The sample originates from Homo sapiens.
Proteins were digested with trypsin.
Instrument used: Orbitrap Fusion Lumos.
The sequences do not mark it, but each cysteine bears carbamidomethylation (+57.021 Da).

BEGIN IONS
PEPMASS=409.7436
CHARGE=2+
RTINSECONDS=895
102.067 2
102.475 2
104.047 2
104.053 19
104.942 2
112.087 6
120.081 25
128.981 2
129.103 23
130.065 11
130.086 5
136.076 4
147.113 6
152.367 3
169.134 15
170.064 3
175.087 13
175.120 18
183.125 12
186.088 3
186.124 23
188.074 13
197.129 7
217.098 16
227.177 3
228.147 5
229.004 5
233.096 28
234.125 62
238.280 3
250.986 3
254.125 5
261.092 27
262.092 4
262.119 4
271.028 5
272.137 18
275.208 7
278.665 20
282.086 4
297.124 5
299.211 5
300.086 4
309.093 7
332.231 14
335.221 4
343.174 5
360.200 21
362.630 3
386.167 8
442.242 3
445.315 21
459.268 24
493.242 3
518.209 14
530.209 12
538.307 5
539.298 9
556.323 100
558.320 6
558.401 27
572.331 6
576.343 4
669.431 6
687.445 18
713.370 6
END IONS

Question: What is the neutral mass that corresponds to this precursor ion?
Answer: 817.473 Da, where the mass equals 2 times (m/z − 1.00728).

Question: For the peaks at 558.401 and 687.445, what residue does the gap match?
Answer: The gap comes to 129.044. The residue that fits is glutamate (E), residue mass 129.043.

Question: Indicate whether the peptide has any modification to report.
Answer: Modifications to report: none.

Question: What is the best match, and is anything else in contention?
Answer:
#1 MEILGKK, firm, 99%

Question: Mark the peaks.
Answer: 147.113 = y1, 275.208 = y2, 332.231 = y3, 445.315 = y4, 558.401 = y5, 687.445 = y6, 261.092 = b2, 129.103 = y1-H2O, 130.086 = y1-NH3, 669.431 = y6-H2O, 335.221 = y6-H2O++, 233.096 = a2, 299.211 = LGK internal, 104.053 = imm(M)

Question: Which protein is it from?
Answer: Lysine-specific demethylase 9 (RSBN1, Q5VWQ0), residues 440 to 446; number of other genes with the same peptide: 1.